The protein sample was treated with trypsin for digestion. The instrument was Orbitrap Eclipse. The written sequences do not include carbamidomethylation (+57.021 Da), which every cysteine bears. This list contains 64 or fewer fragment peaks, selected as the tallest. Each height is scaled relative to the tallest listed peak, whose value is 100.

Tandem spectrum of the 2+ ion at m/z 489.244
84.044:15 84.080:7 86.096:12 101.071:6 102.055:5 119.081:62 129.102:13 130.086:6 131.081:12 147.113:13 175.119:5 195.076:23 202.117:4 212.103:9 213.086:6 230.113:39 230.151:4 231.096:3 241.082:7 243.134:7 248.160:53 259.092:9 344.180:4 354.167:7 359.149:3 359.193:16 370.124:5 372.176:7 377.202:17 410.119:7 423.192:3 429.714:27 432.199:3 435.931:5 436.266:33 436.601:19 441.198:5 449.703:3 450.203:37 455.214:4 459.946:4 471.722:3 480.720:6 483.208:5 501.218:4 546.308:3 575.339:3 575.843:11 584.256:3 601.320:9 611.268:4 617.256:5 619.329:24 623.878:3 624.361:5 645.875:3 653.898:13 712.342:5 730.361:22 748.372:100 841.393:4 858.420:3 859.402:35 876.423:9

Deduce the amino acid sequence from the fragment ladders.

Taking the precursor at m/z 489.244 with its charge of 2+, we get a neutral mass of 976.473 Da.

For the y series, read from the C-terminus and start from water plus a proton (19.018):
y1 147.113: +128.095 = K
y2 248.160: +101.047 = T
y3 377.202: +129.042 = E
y5 619.329: +242.127 = tentatively E + L/I, or K + N, order unknown
y6 748.372: +129.043 = E
y7 876.423: +128.051 = Q
From: last y ion; to: whole peptide (MH+); difference: 101.06 = T

That gives TQE[gap 242.127]ETK; these steps do not settle the rest.

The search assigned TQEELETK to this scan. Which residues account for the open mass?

- EL: calculated 242.127, observed 242.127
Whole peptide: calculated 976.471 Da, measured 976.473.

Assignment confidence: 0.99
Ion assignments: immonium E-H2O 84.044 | immonium K-NH3 84.080 | immonium L/I 86.096 | immonium Q 101.071 | immonium E 102.055 | y1-H2O 129.102 | y1-NH3 130.086 | y1 147.113 | a2 202.117 | b2-H2O 212.103 | b2-NH3 213.086 | b2 230.113 | y2-H2O 230.151 | internal-ET 231.096 | internal-EE-H2O 241.082 | internal-EL 243.134 | y2 248.160 | internal-EE 259.092 | internal-LET 344.180 | internal-EEL-H2O 354.167 | y3-H2O 359.193 | internal-EEL 372.176 | y3 377.202 | y7-H2O++ 429.714 | internal-EELE 501.218 | b5-NH3 584.256 | y5-H2O 601.320 | y5 619.329 | y6-H2O 730.361 | y6 748.372 | y7-H2O 858.420 | y7-NH3 859.402 | y7 876.423